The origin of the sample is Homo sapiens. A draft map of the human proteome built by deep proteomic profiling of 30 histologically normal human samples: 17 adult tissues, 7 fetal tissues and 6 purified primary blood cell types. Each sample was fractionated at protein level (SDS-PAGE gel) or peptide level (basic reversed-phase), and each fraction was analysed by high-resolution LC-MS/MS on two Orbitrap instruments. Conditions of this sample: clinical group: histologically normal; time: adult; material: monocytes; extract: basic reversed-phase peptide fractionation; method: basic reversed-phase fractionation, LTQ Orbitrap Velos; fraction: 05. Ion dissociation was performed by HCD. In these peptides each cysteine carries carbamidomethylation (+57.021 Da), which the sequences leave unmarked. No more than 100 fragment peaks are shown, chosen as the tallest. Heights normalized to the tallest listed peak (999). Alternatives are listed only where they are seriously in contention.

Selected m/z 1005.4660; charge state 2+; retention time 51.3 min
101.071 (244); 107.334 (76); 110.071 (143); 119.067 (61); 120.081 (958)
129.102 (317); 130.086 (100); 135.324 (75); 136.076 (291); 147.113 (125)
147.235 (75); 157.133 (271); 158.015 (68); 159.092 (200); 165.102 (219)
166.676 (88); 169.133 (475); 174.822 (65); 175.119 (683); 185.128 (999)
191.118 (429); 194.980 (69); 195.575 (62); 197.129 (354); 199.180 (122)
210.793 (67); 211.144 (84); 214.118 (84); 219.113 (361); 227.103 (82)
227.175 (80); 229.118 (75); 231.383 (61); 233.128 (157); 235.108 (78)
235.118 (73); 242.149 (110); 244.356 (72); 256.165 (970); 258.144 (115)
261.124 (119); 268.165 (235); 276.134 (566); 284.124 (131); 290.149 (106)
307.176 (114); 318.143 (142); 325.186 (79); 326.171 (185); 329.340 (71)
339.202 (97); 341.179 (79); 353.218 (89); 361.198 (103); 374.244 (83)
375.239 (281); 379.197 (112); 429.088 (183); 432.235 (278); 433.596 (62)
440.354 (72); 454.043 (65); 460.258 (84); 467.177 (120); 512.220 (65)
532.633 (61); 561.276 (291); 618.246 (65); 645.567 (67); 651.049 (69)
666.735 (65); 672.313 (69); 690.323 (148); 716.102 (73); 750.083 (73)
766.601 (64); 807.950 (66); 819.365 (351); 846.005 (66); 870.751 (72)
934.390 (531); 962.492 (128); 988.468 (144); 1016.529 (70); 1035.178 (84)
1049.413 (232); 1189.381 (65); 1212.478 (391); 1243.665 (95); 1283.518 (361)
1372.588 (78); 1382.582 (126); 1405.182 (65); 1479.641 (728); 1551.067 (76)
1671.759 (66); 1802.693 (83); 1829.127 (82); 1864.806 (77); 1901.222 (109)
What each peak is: 185.13 is b2; 256.17 is b3; 120.08 is Imm-F; 1479.64 is y12; 175.12 is y1; 276.13 is internal FQ; 934.39 is y7; 169.13 is internal PV-CO; 191.12 is internal AF-CO; 1212.48 is y9; 1283.52 is y10; 219.11 is internal AF; 197.13 is internal PV; 819.37 is y6; 561.28 is y4; 136.08 is Imm-Y; 432.24 is y3; 157.13 is a2; 101.07 is Imm-Q; 268.17 is internal PVA; 1049.41 is y8; 159.09 is Imm-W; 690.32 is y5; 1382.58 is y11; 290.15 is internal AAF; 361.20 is y2; 325.19 is internal QPV; 235.11 is internal AY; 672.31 is y5-H2O
Putative IDs:
* IAAFQPVAYDDEEEAWR (0.99)
Modified residues: none
Precursor mass error: +0.4 ppm
Order not fixed by the main ion series: I1-A2, F4-Q5